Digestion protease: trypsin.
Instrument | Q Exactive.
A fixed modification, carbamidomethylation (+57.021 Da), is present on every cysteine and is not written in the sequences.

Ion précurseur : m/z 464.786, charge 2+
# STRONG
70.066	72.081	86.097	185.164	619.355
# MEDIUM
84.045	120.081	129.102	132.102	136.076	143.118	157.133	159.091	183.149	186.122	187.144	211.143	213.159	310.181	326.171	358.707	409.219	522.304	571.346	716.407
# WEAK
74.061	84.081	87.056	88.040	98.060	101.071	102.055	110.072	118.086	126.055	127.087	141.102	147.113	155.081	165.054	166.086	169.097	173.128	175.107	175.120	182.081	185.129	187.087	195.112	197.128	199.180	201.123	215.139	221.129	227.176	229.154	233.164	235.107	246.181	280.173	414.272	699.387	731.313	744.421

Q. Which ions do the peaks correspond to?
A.
175.120 y1
409.219 y3
522.304 y4
619.355 y5
310.181 y5^2
716.407 y6
358.707 y6^2
213.159 b2
699.387 y6-NH3
185.164 a2
183.149 int PL-CO
195.112 int PP
197.128 int VP
211.143 int PL
235.107 int FS
70.066 immonium P
72.081 immonium V
86.097 immonium L/I
120.081 immonium F

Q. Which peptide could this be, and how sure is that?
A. IVPPLFSR
Confidence: very high, 98%
Alternative assignments: none

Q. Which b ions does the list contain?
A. b2.

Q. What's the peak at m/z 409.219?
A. m/z 409.219 is assigned as y3, that is, the last 3 residues (FSR), charge 1+.

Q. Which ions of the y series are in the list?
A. y1, y3, y4, y5 and y6.

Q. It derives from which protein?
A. Titin isoform X1 (ttn.2, A0AC58GHF7), residues 6895 to 6902.